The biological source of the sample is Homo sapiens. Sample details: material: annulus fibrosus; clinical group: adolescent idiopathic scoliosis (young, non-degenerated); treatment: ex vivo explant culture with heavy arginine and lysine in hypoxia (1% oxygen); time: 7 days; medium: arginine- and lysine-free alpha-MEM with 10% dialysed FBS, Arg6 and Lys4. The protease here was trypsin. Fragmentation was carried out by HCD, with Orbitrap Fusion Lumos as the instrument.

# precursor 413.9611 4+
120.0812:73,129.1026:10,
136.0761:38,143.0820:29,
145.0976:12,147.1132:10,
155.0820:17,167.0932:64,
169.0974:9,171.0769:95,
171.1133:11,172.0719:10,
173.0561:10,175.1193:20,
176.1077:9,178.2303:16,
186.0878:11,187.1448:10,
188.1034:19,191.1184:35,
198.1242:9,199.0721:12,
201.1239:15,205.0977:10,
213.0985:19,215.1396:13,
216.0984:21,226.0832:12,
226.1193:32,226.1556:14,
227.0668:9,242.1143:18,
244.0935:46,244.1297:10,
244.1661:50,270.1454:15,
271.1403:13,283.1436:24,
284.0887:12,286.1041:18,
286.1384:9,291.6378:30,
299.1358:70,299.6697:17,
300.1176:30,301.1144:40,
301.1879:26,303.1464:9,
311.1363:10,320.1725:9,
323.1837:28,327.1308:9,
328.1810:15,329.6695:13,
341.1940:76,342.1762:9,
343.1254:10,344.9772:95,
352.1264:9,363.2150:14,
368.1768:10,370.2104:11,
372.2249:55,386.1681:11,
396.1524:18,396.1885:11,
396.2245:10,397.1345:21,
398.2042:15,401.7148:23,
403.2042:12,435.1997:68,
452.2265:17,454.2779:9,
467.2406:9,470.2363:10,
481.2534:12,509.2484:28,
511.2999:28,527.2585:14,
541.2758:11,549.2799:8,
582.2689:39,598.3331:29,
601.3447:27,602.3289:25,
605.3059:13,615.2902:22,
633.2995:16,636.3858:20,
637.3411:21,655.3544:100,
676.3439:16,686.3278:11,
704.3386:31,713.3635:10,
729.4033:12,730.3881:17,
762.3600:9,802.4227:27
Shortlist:
- FYRDPTAFGSGIH[Carbamidomethyl]K	0.90
Modified residues: carbamidomethylation on H13; Elemental formula: C76H109N21O21; Precursor mass error: +2.8 ppm; Bond coverage: 10 of 13; Organism: Homo sapiens
Matched peaks: 655.3544 y6 | 341.1940 y2 | 120.0812 immonium F | 435.1997 internal YRD | 582.2689 b4 | 136.0761 immonium Y | 291.6378 b4++ | 598.3331 y5 | 511.2999 y4 | 323.1837 y2-H2O | 802.4227 y7 | 283.1436 a2 | 401.7148 y7++ | 637.3411 y6-H2O | 299.6697 y5++ | 452.2265 internal SGIH[Carbamidomethyl] | 328.1810 y6++ | 270.1454 internal PTA | 129.1026 y1-H2O | 470.2363 internal RDPT | 147.1132 y1 | 311.1363 b2 | 467.2406 b3 | 762.3600 b6-H2O | 454.2779 y3